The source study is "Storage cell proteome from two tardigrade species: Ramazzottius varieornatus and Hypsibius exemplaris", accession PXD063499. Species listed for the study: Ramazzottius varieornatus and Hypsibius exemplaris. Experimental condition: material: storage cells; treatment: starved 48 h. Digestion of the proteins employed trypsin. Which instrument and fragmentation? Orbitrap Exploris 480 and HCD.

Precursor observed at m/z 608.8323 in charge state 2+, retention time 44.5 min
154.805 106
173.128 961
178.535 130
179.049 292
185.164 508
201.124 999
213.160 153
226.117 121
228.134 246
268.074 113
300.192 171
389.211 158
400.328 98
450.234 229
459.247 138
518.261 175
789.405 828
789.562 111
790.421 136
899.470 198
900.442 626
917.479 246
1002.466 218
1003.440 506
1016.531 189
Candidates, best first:
1) SLVQGTIENQK (confidence 98%)
Formula: C51H89N15O19
Explained intensity: 76%
Species: Ramazzottius varieornatus
Observed mass: 1215.650 Da
Order not shown by the fragments: S1-L2, G5-I7, N9-K11
Ions assigned: y3 = 389.211, y4 = 518.261, y7 = 789.405, y8 = 917.479, y8^2+ = 459.247, y9 = 1016.531, b2 = 201.124, b3 = 300.192, y8-18 = 899.470, y8-17 = 900.442, y8-18^2+ = 450.234, a2 = 173.128, LV-28 internal = 185.164, LV internal = 213.160, VQ internal = 228.134